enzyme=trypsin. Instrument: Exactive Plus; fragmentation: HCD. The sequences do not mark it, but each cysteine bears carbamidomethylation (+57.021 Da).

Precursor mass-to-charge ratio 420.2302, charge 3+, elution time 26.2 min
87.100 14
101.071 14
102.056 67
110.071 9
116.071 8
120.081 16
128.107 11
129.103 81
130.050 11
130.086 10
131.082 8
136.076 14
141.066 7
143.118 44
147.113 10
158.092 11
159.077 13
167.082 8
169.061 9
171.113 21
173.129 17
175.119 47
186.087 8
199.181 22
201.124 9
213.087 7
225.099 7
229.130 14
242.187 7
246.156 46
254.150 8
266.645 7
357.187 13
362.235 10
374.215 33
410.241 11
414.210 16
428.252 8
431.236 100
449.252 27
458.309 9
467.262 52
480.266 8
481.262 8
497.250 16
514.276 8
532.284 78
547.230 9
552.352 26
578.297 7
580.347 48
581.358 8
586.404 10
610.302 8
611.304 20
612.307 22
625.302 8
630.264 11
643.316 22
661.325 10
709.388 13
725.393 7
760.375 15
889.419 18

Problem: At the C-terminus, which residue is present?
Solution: R, that is, arginine.

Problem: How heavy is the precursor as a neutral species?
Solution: It comes to 1257.669 Da, via (m/z − 1.00728) × 3.

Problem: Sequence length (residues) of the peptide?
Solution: Number of residues: 12.

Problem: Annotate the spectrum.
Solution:
* 175.119 = y1
* 246.156 = y2
* 374.215 = y3
* 431.236 = y4
* 532.284 = y5
* 266.645 = y5(2+)
* 661.325 = y6
* 480.266 = y9(2+)
* 428.252 = b4
* 158.092 = y1-NH3
* 229.130 = y2-NH3
* 357.187 = y3-NH3
* 414.210 = y4-NH3
* 514.276 = y5-H2O
* 643.316 = y6-H2O
* 169.061 = b2-H2O
* 410.241 = b4-H2O
* 467.262 = b5-H2O
* 580.347 = b6-H2O
* 709.388 = b7-H2O
* 102.056 = a1
* 159.077 = a2
* 143.118 = internal GL-CO
* 171.113 = internal GL
* 186.087 = internal GQ
* 242.187 = internal LK
* 101.071 = imm. Q

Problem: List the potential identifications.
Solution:
1. EGLKGLETGQAR - 99%

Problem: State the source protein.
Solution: Triosephosphate isomerase (tpiA, Q2RLU0), residues 148 to 159 (not unique: other genes encoding it, 1).

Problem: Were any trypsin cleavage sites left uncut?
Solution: 1 in total, after K4.

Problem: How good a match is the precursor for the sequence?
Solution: Since the calculated m/z is 420.2298, the error works out to +0.8 ppm.

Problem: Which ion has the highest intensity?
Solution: What appears at m/z 431.236 is y4, namely the last 4 residues (GQAR), charge 1+.